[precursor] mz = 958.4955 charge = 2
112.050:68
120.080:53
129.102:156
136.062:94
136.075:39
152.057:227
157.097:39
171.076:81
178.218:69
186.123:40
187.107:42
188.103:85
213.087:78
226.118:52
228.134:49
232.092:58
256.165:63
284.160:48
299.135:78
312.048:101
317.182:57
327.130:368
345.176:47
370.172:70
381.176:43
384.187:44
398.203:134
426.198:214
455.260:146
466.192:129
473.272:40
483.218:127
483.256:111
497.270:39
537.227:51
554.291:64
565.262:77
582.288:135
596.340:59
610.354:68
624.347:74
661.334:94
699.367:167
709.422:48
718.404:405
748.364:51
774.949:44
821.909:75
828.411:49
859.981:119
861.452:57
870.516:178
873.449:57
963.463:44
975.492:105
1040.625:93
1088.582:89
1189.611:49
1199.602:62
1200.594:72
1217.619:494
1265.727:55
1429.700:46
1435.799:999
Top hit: SSGLKGMSLNLEPDNVGVV [99%]
Chemical formula: C81H138N22O29S | Mass error: +2.3 ppm | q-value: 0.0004 | Protein's organism: Homo sapiens | Observed mass: 1914.976 Da | Stretches of unproven order: S1-G3, G6-M7, P13-D14, N15-V16, G17-V19
Peaks accounted for:
112.050:68 = ?
120.080:53 = ?
129.102:156 = ?
136.062:94 = ?
136.075:39 = ?
152.057:227 = ?
157.097:39 = ?
171.076:81 = ?
178.218:69 = ?
186.123:40 = ?
187.107:42 = ?
188.103:85 = ?
213.087:78 = ?
226.118:52 = ?
228.134:49 = ?
232.092:58 = b3
256.165:63 = y3-H2O
284.160:48 = ?
299.135:78 = ?
312.048:101 = ?
317.182:57 = a4
327.130:368 = internal-PDN
345.176:47 = b4
370.172:70 = ?
381.176:43 = ?
384.187:44 = ?
398.203:134 = ?
426.198:214 = internal-PDNV
455.260:146 = b5-H2O
466.192:129 = ?
473.272:40 = b5
483.218:127 = internal-PDNVG
483.256:111 = ?
497.270:39 = ?
537.227:51 = ?
554.291:64 = ?
565.262:77 = ?
582.288:135 = internal-PDNVGV
596.340:59 = ?
610.354:68 = ?
624.347:74 = ?
661.334:94 = b7
699.367:167 = y7
709.422:48 = ?
718.404:405 = ?
748.364:51 = b8
774.949:44 = ?
821.909:75 = b16++
828.411:49 = y8
859.981:119 = ?
861.452:57 = b9
870.516:178 = ?
873.449:57 = ?
963.463:44 = ?
975.492:105 = b10
1040.625:93 = ?
1088.582:89 = b11
1189.611:49 = ?
1199.602:62 = b12-H2O
1200.594:72 = b12-NH3
1217.619:494 = b12
1265.727:55 = ?
1429.700:46 = b14
1435.799:999 = ?

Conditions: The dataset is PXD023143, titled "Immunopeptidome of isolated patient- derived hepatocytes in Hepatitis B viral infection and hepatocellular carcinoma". Sample source (organism): Homo sapiens. Conditions of this sample: extract: HLA-I bound peptides (immunoprecipitation). Protease: none. The instrument was Orbitrap Fusion Lumos, and the fragmentation method was HCD.